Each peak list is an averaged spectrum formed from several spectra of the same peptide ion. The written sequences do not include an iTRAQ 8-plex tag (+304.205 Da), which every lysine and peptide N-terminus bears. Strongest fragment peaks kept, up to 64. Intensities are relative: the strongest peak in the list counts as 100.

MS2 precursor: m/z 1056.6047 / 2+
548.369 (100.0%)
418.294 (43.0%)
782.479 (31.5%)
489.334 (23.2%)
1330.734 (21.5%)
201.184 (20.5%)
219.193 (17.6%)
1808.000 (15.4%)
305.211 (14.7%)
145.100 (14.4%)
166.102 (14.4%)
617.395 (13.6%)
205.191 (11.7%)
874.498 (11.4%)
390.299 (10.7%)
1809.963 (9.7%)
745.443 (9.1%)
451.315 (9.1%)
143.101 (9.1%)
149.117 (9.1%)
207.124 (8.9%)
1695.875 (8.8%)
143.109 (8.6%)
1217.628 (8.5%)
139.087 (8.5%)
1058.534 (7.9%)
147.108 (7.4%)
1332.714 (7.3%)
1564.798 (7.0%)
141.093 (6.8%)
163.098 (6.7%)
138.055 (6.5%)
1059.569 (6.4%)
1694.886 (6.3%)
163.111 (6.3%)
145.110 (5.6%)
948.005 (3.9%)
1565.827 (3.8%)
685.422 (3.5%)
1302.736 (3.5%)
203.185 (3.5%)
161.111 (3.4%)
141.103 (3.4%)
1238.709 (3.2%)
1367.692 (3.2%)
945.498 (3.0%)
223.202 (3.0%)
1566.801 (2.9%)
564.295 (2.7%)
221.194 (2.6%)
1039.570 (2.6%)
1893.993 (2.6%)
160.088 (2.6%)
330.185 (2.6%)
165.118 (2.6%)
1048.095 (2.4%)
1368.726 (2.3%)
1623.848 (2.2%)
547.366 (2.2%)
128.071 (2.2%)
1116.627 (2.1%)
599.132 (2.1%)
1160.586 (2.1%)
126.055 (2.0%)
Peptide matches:
- LAQQEGQTGLPHPK - 0.99
Molecular formula: C79[13C]14H154N26[15N]2O27
Explained intensity: 57%
Backbone bonds with an ion: 12 of 13
Residues the ladder does not order: G6-Q7
Explained peaks: y2+ at 548.369; b1+ at 418.294; y4+ at 782.479; b2+ at 489.334; b10+ at 1330.734; whole tag at 305.211; b3+ at 617.395; b5+ at 874.498; a1+ at 390.299; b4+ at 745.443; y1+ at 451.315; y13+ M+1 at 1695.875; b9+ at 1217.628; b12+ at 1564.798; b7+ at 1059.569; y13+ at 1694.886; b12+ M+1 at 1565.827; y3+ at 685.422; a10+ at 1302.736; y9+ at 1238.709; prec-NH3++ at 1048.095; y12+ at 1623.848; b8+ at 1160.586

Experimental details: This sample is of Escherichia coli origin. Ion dissociation was performed by HCD.